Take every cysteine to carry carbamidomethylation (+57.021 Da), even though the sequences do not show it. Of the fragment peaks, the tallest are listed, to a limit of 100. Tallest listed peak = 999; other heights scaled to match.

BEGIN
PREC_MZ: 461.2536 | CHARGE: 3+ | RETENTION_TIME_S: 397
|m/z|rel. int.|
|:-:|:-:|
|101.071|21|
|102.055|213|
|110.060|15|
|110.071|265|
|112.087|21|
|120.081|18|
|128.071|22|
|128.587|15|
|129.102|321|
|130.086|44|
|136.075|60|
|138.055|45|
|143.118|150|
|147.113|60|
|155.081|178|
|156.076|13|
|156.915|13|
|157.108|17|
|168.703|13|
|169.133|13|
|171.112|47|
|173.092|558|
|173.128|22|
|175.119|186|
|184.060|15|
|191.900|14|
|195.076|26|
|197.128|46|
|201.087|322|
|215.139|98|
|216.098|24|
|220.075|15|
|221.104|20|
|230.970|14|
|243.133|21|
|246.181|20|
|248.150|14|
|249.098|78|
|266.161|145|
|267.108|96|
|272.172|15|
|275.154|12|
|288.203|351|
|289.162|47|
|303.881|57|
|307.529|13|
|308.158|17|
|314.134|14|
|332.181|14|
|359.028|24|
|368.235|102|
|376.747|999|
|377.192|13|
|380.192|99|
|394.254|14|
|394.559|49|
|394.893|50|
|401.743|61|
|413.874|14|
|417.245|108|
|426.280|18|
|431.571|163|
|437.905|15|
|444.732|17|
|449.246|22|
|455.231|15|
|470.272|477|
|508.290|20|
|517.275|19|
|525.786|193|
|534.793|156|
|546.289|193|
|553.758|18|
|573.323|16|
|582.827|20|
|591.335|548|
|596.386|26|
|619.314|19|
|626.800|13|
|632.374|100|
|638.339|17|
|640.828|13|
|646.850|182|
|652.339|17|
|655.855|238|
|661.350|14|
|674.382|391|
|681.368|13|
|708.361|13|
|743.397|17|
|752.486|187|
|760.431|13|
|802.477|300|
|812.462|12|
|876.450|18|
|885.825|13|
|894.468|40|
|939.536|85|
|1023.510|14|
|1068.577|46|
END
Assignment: AEIEHKKEELR (firm)
Formula: C59H100N18O20; Monoisotopic mass: 1380.7361 Da; Error: +2.1 ppm; Backbone bonds with an ion: 10 of 10; Protein match: Conserved oligomeric Golgi complex subunit 1 (COG1, Q8WTW3); Observed mass: 1380.739 Da; Order not shown by the fragments: none
Peak identities:
173.092	a(2)
591.335	y(9)^2
470.272	y(7)^2
674.382	y(5)
288.203	y(2)
201.087	b(2)
802.477	y(6)
110.071	Imm-H
655.855	y(10)^2
102.055	Imm-E
525.786	y(8)-H2O^2
546.289	y(4)
175.119	y(1)
646.850	y(10)-H2O^2
534.793	y(8)^2
266.161	int HK
417.245	y(3)
380.192	int IEH
215.139	int EI-CO
267.108	int EH
939.536	y(7)
249.098	int EH-H2O
401.743	y(6)^2
394.893	y(9)^3 13C
394.559	y(9)^3
1068.577	y(8)
243.133	int EI
112.087	Imm-R-NH3
582.827	y(9)-NH3^2
508.290	int IEHK
157.108	y(1)-H2O
394.254	int HKK
708.361	b(6)

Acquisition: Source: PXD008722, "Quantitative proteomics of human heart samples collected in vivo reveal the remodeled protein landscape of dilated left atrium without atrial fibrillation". In terms of species, the sample is from Homo sapiens. Conditions of this sample: material: right atrium biopsy; clinical group: mitral valve regurgitation; fraction: 6. Protease used: trypsin. Fragmentation was carried out by HCD, with Q Exactive as the instrument.